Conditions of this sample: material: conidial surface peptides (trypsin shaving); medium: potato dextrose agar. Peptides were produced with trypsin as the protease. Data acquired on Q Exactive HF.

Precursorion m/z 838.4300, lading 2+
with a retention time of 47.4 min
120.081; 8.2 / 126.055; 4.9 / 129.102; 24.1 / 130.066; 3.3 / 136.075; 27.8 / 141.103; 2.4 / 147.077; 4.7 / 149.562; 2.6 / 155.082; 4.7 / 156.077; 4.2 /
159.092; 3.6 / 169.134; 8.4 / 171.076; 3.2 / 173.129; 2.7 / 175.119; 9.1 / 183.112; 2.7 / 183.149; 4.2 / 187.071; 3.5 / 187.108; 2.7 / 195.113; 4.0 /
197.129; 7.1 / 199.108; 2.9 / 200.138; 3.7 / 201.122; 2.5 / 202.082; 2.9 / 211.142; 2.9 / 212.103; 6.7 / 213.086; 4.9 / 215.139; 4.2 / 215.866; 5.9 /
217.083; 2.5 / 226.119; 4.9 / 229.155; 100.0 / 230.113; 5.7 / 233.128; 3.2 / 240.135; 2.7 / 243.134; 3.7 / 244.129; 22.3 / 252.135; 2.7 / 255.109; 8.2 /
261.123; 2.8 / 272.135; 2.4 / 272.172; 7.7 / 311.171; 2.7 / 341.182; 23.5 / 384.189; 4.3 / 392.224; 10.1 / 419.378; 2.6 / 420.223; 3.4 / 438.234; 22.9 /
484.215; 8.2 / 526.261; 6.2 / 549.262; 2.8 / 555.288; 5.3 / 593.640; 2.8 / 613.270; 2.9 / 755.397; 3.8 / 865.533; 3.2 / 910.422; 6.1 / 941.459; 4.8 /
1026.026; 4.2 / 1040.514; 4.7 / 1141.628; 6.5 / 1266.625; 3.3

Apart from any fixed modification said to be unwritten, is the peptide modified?
No reportable modification.

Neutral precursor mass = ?
With 1.00728 as the proton mass, (m/z − 1.00728) × 2 = 1674.845 Da.

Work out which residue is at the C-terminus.
That is leucine or isoleucine (L/I).

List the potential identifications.
VPNSQKTGEIETYPL - almost certain, 99%

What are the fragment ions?
229.155: y(2) | 392.224: y(3) | 197.129: b(2) | 311.171: b(3) | 526.261: b(5) | 755.397: b(7) | 941.459: b(9) | 211.142: y(2)-H2O | 1266.625: b(12)-H2O | 169.134: a(2) | 555.288: internal-PNSQK | 136.075: immonium Y

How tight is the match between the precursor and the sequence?
The expected m/z is 838.4305, making the error -0.6 ppm.

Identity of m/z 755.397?
The ion at m/z 755.397 is b(7), corresponding to the first 7 residues (VPNSQKT), charge 1+.

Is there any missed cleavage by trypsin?
1 (after K6).